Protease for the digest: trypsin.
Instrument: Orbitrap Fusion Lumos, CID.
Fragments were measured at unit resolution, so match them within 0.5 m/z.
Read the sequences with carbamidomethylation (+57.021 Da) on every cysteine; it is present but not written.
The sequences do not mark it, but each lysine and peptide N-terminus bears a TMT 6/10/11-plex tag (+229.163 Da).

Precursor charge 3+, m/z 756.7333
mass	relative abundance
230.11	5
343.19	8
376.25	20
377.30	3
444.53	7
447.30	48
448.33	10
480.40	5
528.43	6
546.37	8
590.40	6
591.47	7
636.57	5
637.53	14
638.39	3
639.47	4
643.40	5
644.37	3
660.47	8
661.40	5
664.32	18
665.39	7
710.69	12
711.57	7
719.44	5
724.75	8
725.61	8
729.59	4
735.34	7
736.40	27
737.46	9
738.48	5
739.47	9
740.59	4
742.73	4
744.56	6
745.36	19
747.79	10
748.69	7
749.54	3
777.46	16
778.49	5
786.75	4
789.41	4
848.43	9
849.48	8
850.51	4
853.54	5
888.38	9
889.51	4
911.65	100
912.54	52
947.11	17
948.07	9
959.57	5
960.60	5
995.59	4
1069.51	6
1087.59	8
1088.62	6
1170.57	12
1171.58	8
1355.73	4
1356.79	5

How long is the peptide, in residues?
The peptide is 16 residues long.

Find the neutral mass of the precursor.
That works out to 2267.178 Da: (m/z − 1.00728) × 3.

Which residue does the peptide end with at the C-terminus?
K, lysine.

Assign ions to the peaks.
376.25 [y1]; 447.30 [y2]; 546.37 [y3]; 660.47 [y4]; 848.43 [y6]; 995.59 [y7]; 591.47 [y8(2+)]; 590.40 [b3]; 789.41 [b5]; 888.38 [b6]; 959.57 [b7]; 1087.59 [b8]; 637.53 [b9(2+)]; 710.69 [b10(2+)]; 911.65 [b14(2+)]; 947.11 [b15(2+)]; 528.43 [y3-18]; 1069.51 [b8-18]; 745.36 [b11-18(2+)]; 377.30 [y1 isotope]; 448.33 [y2 isotope]; 1088.62 [b8 isotope]

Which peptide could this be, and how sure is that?
CTVAQVAQWM[Oxidation]STNVAK [very high, 99%]

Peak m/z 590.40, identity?
Ion b3 is the peak at m/z 590.40: the first 3 residues (CTV), charge 1+.

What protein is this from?
Dihydroorotase, multifunctional complex type (Synpcc7942_0488, Q31QZ9), residues 343 to 358.

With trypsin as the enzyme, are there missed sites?
Missed sites: 0.

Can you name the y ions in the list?
y1, y2, y3, y4, y6, y7 and y8.